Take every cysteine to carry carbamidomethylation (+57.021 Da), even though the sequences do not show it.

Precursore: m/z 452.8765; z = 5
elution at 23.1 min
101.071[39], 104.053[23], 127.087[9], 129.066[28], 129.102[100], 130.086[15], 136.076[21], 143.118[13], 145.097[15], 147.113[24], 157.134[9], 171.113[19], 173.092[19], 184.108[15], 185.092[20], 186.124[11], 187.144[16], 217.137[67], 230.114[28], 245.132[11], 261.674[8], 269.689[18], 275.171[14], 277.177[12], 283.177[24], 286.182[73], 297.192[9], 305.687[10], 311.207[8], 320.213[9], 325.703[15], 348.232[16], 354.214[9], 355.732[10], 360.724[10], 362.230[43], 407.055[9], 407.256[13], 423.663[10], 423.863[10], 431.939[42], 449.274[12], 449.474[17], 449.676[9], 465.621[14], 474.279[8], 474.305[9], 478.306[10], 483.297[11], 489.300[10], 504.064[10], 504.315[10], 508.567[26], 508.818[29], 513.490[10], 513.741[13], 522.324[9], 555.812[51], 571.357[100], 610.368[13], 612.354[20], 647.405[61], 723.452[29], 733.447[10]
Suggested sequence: GATPGKALVATPGKKGAAIPAKGAK
Posterior probability: 90%
Elemental formula: C101H178N30O28 | Precursor error: +1.5 ppm | Explained intensity: 49% | Backbone bonds with an ion: 10 of 24 | Organism: Homo sapiens | Neutral mass: 2259.346 Da
Fragment matches:
101.071[39] "a2", 104.053[23] "?", 127.087[9] "?", 129.066[28] "b2", 129.102[100] "y1-H2O", 130.086[15] "y1-NH3", 136.076[21] "?", 143.118[13] "?", 145.097[15] "?", 147.113[24] "y1", 157.134[9] "?", 171.113[19] "?", 173.092[19] "?", 184.108[15] "?", 185.092[20] "?", 186.124[11] "?", 187.144[16] "?", 217.137[67] "?", 230.114[28] "b3", 245.132[11] "?", 261.674[8] "?", 269.689[18] "?", 275.171[14] "y3", 277.177[12] "?", 283.177[24] "int. PGK", 286.182[73] "y6++", 297.192[9] "int. PAK", 305.687[10] "?", 311.207[8] "?", 320.213[9] "?", 325.703[15] "?", 348.232[16] "?", 354.214[9] "int. PGKA", 355.732[10] "?", 360.724[10] "?", 362.230[43] "?", 407.055[9] "y22^5", 407.256[13] "y22^5 isotope", 423.663[10] "?", 423.863[10] "?", 431.939[42] "y14+++", 449.274[12] "precursor-H2O^5", 449.474[17] "precursor-NH3^5", 449.676[9] "precursor-NH3^5 isotope", 465.621[14] "y15+++", 474.279[8] "?", 474.305[9] "y5", 478.306[10] "?", 483.297[11] "?", 489.300[10] "y16+++", 504.064[10] "?", 504.315[10] "?", 508.567[26] "?", 508.818[29] "?", 513.490[10] "?", 513.741[13] "?", 522.324[9] "y17+++", 555.812[51] "?", 571.357[100] "y6", 610.368[13] "?", 612.354[20] "?", 647.405[61] "y14++", 723.452[29] "?", 733.447[10] "y16++"

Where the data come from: The sample material stems from Homo sapiens. Conditions of this sample: strain: K562; material: cytoplasmic fraction; extract: total protein; method: nanoLC-MS/MS Q Exactive Plus, data-dependent; fraction: unfractionated. Digestion protease: trypsin. The data were collected using HCD fragmentation.